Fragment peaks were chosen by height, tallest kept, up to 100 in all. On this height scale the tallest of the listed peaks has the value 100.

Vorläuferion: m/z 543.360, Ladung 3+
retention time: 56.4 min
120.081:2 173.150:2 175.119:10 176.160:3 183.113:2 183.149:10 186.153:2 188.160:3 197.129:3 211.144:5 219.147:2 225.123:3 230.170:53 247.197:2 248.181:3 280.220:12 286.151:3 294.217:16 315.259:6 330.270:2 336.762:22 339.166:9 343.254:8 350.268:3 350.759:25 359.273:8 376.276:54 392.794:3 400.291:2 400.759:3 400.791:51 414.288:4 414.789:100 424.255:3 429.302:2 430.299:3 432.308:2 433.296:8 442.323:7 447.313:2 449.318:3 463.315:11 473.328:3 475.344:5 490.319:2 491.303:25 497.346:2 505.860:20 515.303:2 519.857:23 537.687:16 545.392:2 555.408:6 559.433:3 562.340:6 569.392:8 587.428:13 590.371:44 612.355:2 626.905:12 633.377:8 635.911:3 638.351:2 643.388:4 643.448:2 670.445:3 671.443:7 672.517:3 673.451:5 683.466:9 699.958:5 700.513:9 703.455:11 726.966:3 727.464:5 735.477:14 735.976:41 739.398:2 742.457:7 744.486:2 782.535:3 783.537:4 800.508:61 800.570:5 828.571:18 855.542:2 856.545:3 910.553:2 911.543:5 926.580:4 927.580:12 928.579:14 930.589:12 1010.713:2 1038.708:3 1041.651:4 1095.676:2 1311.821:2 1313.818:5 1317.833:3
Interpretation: [TMT6plex]-K[TMT6plex]LQPIVDK[TMT6plex] (99%)
Modifications: a TMT 6/10/11-plex tag on the N-terminus, a TMT 6/10/11-plex tag on K1 and a TMT 6/10/11-plex tag on K8; Formula: C67[13C]12H137N14[15N]3O18; Monoisotopic mass: 1627.0641 Da; Backbone bonds with an ion: 7 of 7
Fragment assignments:
- 183.149: int. PI-CO
- 211.144: int. PI
- 230.170: intact tag
- 294.217: b1^2+
- 350.759: b2^2+
- 376.276: y1
- 400.759: y5^2+
- 414.789: b3^2+
- 463.315: b4^2+
- 491.303: y2
- 519.857: b5^2+
- 537.687: precursor-NH3^3+
- 559.433: a1
- 569.392: b6^2+
- 587.428: b1
- 590.371: y3
- 626.905: b7^2+
- 672.517: a2
- 700.513: b2
- 703.455: y4
- 800.508: y5
- 800.570: a3
- 828.571: b3
- 910.553: y6-H2O
- 911.543: y6-NH3
- 1010.713: a5
- 1038.708: b5
- 1041.651: y7

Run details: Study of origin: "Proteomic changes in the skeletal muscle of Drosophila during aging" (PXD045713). The sample derives from Drosophila melanogaster. Sample conditions: run type: fraction series; strain: w1118; material: thorax (skeletal muscle), male; mixed conditions: age 1 week and 8 weeks; fraction: 9. Enzyme used for proteolysis: trypsin. Acquired on Orbitrap Fusion with HCD.